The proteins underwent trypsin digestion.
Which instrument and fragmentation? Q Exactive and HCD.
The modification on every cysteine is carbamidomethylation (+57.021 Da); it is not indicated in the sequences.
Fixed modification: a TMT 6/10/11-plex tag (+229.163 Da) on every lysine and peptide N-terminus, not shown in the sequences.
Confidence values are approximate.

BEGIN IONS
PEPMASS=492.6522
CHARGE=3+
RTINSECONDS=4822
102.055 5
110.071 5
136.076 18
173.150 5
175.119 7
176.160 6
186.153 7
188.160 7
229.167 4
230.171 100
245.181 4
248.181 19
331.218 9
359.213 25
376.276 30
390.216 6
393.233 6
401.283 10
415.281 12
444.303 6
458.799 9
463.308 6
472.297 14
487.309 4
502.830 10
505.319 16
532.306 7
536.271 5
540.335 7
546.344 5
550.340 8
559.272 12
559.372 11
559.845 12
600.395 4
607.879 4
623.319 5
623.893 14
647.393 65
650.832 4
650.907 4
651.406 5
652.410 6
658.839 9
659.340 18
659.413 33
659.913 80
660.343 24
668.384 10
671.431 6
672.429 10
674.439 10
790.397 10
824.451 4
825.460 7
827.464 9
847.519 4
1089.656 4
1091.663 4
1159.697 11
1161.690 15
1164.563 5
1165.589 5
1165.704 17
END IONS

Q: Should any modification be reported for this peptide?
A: No, there is none to report.

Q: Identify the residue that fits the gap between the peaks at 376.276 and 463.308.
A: The spacing comes out at 87.032. That corresponds to serine (S), residue mass 87.032.

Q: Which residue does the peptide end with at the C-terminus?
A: K = lysine.

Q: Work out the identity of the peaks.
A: 376.276 [y1] | 463.308 [y2] | 550.340 [y3] | 647.393 [y4] | 502.830 [y5++] | 559.372 [y6++] | 359.213 [b1] | 472.297 [b2] | 415.281 [b3++] | 331.218 [a1] | 444.303 [a2] | 102.055 [imm. E] | 230.171 [cleaved tag]

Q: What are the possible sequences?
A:
1. EIKPSSK	firm, 98%

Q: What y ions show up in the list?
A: y1, y2, y3, y4, y5 and y6.

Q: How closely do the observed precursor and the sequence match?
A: Since the calculated m/z is 492.6515, the error works out to +1.4 ppm.

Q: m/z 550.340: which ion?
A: The ion at m/z 550.340 is y3, corresponding to the last 3 residues (SSK), charge 1+.